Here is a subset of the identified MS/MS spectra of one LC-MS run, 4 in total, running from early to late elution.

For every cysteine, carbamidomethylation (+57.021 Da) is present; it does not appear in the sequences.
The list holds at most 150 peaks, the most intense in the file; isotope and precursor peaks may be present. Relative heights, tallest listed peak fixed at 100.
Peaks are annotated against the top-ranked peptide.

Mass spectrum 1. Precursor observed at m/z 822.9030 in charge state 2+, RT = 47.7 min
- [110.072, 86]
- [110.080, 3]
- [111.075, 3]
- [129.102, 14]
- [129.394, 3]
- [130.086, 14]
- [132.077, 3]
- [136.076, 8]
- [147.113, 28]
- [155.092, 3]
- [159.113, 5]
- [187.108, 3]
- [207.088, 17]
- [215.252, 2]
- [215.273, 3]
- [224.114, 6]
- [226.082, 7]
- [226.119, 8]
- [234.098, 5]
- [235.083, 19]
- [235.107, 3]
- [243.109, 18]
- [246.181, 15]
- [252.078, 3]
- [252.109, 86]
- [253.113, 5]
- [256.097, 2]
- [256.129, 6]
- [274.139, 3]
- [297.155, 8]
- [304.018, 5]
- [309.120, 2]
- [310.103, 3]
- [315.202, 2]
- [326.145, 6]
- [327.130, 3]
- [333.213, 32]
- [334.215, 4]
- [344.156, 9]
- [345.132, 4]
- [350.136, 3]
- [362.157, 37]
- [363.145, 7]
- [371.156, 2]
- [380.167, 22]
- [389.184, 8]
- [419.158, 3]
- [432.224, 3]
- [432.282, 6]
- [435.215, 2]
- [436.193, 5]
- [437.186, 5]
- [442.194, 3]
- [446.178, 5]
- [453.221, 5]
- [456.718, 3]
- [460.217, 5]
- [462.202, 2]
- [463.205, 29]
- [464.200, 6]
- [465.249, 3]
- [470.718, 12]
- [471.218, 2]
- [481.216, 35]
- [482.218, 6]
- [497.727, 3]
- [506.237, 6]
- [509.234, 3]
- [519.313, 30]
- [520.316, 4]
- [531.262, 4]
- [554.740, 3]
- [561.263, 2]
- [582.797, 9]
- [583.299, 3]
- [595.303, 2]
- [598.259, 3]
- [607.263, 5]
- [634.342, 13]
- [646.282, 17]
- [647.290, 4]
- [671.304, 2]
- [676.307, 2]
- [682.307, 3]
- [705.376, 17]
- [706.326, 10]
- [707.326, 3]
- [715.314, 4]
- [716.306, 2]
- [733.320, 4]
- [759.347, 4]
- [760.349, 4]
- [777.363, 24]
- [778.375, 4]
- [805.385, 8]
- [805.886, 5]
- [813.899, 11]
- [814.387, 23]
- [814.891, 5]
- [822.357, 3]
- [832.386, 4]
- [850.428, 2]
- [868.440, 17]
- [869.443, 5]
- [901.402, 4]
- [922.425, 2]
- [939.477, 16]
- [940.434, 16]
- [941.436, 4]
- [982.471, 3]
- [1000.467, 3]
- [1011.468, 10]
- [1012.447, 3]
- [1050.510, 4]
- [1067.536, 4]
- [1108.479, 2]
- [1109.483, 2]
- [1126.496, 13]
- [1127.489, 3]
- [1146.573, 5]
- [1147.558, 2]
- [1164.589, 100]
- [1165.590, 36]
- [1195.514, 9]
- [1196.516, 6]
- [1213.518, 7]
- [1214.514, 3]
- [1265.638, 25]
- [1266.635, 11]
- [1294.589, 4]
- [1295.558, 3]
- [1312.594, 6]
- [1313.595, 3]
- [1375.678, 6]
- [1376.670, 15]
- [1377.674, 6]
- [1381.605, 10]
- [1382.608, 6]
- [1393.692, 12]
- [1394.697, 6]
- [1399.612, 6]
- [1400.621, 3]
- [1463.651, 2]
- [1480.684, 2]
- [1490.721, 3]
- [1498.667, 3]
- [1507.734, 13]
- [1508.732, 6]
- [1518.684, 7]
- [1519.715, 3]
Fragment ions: y1 at 147.113, y2 at 246.181, y3 at 333.213, y4 at 432.282, y5 at 519.313, y6 at 634.342, y7 at 705.376, y8 at 868.440, y9 at 939.477, y10 at 1067.536, y11 at 1164.589, y11++ at 582.797, y12 at 1265.638, y13 at 1393.692, y14 at 1507.734, b2 at 252.109, b3 at 380.167, b4 at 481.216, b6 at 706.326, b7 at 777.363, b7++ at 389.184, b8 at 940.434, b8++ at 470.718, b9 at 1011.468, b9++ at 506.237, b10 at 1126.496, b11 at 1213.518, b11++ at 607.263, b12 at 1312.594, b13 at 1399.612, y1-H2O at 129.102, y1-NH3 at 130.086, y3-H2O at 315.202, y8-H2O at 850.428, y10-NH3 at 1050.510, y11-H2O at 1146.573, y11-NH3 at 1147.558, y13-H2O at 1375.678, y13-NH3 at 1376.670, y14-NH3 at 1490.721, b2-H2O at 234.098, b2-NH3 at 235.083, b3-H2O at 362.157, b3-NH3 at 363.145, b4-H2O at 463.205, b7-H2O at 759.347, b8-H2O at 922.425, b8-NH3++ at 462.202, b9-NH3++ at 497.727, b10-H2O at 1108.479, b10-H2O++ at 554.740, b11-H2O at 1195.514, b11-H2O++ at 598.259, b12-H2O at 1294.589, b12-NH3 at 1295.558, b13-H2O at 1381.605, b14-H2O at 1480.684, a2 at 224.114, a4 at 453.221, precursor-H2O++ at 813.899, precursor-NH3++ at 814.387, int(SV-CO) at 159.113, int(SV) at 187.108, int(PQ) at 226.119, int(AY) at 235.107, int(NQ) at 243.109, int(SVS-H2O) at 256.129, int(SVS) at 274.139, int(PQA) at 297.155, int(NQT-H2O) at 326.145, int(NQT) at 344.156, int(YAD) at 350.136, int(PQAY) at 460.217, int(PQAYAD) at 646.282, imm(H) at 110.072, imm(Y) at 136.076, imm(H) 13C at 111.075, b2 13C at 253.113, y3 13C at 334.215, b8++ 13C at 471.218, b4 13C at 482.218, y5 13C at 520.316, y11++ 13C at 583.299, int(PQAYAD) 13C at 647.290, b6 13C at 707.326, precursor-NH3++ 13C at 814.891, y8 13C at 869.443, b8 13C at 941.436, b10-H2O 13C at 1109.483, y11 13C at 1165.590, b11-H2O 13C at 1196.516, b11 13C at 1214.514, y12 13C at 1266.635, b12 13C at 1313.595, y13-NH3 13C at 1377.674, b13-H2O 13C at 1382.608, y13 13C at 1394.697, b13 13C at 1400.621, y14 13C at 1508.732
Peptide candidates:
  HNQTPQAYADSVSVK (confidence 0.99)
Modified residues: none; Error: +0.7 ppm; Cleavages seen: 14 of 14; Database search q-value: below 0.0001

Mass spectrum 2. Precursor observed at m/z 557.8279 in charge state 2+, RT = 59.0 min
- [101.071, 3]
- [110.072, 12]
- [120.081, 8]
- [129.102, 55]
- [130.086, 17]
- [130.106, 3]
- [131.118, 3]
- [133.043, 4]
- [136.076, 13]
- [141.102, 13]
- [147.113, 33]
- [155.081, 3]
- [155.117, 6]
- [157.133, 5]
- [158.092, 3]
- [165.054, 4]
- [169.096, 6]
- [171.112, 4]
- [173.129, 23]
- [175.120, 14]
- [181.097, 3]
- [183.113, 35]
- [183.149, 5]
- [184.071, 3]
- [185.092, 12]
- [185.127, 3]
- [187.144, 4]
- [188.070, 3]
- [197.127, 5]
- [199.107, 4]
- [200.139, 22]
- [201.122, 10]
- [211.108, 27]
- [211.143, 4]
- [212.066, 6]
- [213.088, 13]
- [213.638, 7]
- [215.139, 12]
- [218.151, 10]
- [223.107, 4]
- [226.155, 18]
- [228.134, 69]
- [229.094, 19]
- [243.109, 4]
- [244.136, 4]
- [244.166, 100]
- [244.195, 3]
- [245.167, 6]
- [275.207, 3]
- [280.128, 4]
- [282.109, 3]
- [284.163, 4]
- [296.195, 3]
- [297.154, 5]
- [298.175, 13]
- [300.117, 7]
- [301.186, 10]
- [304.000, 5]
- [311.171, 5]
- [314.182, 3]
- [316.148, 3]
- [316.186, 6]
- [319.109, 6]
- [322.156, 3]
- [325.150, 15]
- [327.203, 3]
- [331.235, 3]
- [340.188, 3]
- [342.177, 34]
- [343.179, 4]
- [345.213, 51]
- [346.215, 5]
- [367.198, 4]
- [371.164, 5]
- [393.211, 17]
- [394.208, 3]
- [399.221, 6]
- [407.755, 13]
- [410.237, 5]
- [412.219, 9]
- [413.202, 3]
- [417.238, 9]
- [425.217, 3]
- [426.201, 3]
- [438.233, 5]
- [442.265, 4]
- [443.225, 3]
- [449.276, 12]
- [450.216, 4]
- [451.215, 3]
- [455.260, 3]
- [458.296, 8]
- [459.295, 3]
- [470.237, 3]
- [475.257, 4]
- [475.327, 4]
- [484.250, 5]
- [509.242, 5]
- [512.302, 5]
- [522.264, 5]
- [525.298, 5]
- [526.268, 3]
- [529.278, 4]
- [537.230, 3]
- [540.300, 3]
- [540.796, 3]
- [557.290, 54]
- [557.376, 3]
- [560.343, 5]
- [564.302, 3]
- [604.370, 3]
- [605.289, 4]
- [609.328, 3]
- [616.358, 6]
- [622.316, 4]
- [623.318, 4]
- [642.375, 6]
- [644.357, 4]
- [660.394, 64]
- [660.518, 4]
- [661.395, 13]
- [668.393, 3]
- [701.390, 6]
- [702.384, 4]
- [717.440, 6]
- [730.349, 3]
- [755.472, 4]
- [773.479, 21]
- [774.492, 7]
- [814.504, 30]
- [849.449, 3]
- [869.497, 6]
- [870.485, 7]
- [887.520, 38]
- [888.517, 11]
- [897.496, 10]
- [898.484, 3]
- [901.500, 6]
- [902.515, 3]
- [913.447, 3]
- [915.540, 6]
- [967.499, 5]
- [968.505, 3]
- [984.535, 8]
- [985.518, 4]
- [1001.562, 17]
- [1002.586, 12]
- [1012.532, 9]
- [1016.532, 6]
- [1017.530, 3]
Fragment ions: y1 at 147.113, y2 at 244.166, y3 at 345.213, y4 at 458.296, y6 at 660.394, y7 at 773.479, y8 at 887.520, y9 at 1001.562, b2 at 228.134, b3 at 342.177, b4 at 455.260, y1-H2O at 129.102, y1-NH3 at 130.086, y2-H2O at 226.155, y3-H2O at 327.203, y7-H2O at 755.472, y9-NH3 at 984.535, b2-NH3 at 211.108, b3-NH3 at 325.150, b4-NH3 at 438.233, a2 at 200.139, a3 at 314.182, int(TP-CO) at 171.112, int(TP-H2O) at 181.097, int(LT-CO) at 187.144, int(LT-H2O) at 197.127, int(TP) at 199.107, int(LT) at 215.139, int(NN) at 229.094, int(LTT-H2O) at 298.175, int(LTT) at 316.186, int(NNLT) at 443.225, y1-H2O 13C at 130.106, y2 13C at 245.167, b3 13C at 343.179, y3 13C at 346.215, y4 13C at 459.295, y6 13C at 661.395, y8 13C at 888.517
Peptide candidates:
  LNNLTTITPK (confidence 0.99)
Modified residues: none; Error: +1.7 ppm; Cleavages seen: 8 of 9; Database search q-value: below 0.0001

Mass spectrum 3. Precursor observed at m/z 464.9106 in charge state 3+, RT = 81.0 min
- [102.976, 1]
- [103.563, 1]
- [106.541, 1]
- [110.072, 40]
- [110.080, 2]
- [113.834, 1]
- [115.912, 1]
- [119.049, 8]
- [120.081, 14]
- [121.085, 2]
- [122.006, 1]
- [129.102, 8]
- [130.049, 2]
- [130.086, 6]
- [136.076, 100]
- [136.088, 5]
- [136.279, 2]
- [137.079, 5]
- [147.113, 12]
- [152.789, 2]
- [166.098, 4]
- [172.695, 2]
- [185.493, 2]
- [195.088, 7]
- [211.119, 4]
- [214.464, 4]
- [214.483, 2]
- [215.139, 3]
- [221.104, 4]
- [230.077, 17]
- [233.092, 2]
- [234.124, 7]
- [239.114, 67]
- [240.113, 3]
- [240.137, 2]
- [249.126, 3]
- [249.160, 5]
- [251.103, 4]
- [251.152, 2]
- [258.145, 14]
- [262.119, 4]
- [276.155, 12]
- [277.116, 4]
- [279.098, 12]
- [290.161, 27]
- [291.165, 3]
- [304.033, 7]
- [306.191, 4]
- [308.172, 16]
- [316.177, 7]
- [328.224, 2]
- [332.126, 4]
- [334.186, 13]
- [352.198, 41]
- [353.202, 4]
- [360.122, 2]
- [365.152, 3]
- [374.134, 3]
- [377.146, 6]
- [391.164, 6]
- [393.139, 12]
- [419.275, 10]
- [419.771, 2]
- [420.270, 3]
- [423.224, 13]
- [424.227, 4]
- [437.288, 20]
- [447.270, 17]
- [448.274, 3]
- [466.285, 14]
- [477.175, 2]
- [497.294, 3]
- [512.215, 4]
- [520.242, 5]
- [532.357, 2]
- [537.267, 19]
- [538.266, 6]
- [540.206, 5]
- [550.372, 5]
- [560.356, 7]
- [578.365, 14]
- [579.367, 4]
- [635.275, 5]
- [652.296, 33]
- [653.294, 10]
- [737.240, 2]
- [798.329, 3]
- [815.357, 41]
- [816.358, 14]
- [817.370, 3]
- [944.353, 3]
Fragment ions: y1 at 147.113, y2 at 276.155, y3 at 423.224, y4 at 537.267, y5 at 652.296, y6 at 815.357, b2 at 239.114, b3 at 352.198, b5 at 578.365, y1-H2O at 129.102, y1-NH3 at 130.086, y2-H2O at 258.145, y4-NH3 at 520.242, y6-NH3 at 798.329, b2-H2O at 221.104, b3-H2O at 334.186, b4-H2O at 447.270, b5-H2O at 560.356, a2 at 211.119, a5 at 550.372, int(TL) at 215.139, int(DN) at 230.077, int(NF-CO) at 234.124, int(YD-CO) at 251.103, int(NF) at 262.119, int(FE) at 277.116, int(YD) at 279.098, int(TLL) at 328.224, int(DNF) at 377.146, int(NFE) at 391.164, int(YDN) at 393.139, int(YDNF) at 540.206, imm(H) at 110.072, imm(F) at 120.081, imm(Y) at 136.076, imm(F) 13C at 121.085, imm(Y) 13C at 137.079, b3 13C at 353.202, y3 13C at 424.227, b4-H2O 13C at 448.274, y4 13C at 538.266, b5 13C at 579.367, y5 13C at 653.294, y6 13C at 816.358
Peptide candidates:
  HTLLIYDNFEK (confidence 0.99)
Modified residues: none; Error: +1.0 ppm; Cleavages seen: 8 of 10; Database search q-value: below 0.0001

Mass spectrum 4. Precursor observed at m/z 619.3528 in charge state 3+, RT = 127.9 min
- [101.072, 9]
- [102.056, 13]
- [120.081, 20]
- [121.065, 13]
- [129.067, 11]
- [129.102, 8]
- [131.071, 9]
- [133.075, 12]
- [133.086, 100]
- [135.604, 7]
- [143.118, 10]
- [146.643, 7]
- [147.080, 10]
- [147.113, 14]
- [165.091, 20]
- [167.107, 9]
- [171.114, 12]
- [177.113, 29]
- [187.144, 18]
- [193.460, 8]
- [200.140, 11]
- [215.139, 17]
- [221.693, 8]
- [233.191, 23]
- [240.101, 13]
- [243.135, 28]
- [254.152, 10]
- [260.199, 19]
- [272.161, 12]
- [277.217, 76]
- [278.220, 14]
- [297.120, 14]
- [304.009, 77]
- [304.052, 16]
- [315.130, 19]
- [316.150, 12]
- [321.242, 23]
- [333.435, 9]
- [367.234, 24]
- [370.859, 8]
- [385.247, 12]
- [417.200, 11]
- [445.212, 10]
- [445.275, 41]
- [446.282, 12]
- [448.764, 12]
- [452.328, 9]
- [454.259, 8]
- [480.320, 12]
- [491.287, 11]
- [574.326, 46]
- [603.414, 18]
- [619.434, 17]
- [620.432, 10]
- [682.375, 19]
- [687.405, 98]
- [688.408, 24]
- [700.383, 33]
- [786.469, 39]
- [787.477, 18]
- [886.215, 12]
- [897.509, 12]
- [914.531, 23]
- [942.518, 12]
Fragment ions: y1 at 147.113, y2 at 260.199, y4 at 445.275, y5 at 574.326, y6 at 687.405, y7 at 786.469, y8 at 914.531, b2 at 171.114, b4 at 385.247, b7 at 700.383, b9 at 942.518, y1-H2O at 129.102, y8-NH3 at 897.509, y8-H2O++ at 448.764, b4-H2O at 367.234, b5-H2O at 480.320, b7-H2O at 682.375, a2 at 143.118, int(GIT-H2O) at 254.152, int(GIT) at 272.161, int(EAN-H2O) at 297.120, int(EAN) at 315.130, int(ISD) at 316.150, int(TISD) at 417.200, imm(Q) at 101.072, imm(E) at 102.056, y4 13C at 446.282, y6 13C at 688.408, y7 13C at 787.477
Peptide candidates:
  LGITISDLEQVLEANLK (confidence 0.98)
Modified residues: none; Error: +3.4 ppm; Cleavages seen: 10 of 16; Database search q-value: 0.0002

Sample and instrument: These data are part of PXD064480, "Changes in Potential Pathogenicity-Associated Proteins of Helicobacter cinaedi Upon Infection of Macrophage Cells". Taxon: Helicobacter cinaedi CCUG 18818 = ATCC BAA-847. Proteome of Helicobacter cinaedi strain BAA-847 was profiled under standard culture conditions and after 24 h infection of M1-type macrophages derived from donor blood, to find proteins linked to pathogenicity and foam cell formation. Sample details: strain: ATCC BAA-847. The protease used was trypsin. Instrument for these spectra: Q Exactive HF.